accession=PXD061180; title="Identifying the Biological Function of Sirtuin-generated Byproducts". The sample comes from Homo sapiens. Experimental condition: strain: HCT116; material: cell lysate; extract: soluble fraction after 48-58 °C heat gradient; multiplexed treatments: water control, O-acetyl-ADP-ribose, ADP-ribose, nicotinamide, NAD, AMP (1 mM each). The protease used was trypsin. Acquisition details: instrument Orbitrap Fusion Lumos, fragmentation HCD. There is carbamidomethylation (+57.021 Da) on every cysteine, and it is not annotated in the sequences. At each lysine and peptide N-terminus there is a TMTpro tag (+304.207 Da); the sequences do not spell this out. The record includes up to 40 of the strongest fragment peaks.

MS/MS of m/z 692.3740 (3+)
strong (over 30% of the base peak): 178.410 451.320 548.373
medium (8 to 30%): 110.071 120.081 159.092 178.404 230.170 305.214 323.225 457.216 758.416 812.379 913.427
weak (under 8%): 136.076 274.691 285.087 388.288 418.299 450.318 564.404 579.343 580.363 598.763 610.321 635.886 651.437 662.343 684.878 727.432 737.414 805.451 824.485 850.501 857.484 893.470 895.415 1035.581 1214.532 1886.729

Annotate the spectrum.
y1 (451.320), y2 (548.373), y2 2+ (274.691), b3 (610.321), b5 (812.379), b6 (913.427), b8 (1214.532), b6-H2O (895.415), immonium W (159.092), cleaved tag (305.214)

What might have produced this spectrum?
#1 ASM(ox)SDTWDLSLPK (98%)

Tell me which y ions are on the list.
y1 and y2.

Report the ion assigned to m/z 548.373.
m/z 548.373 corresponds to y2, i.e. the last 2 residues (PK), charge 1+.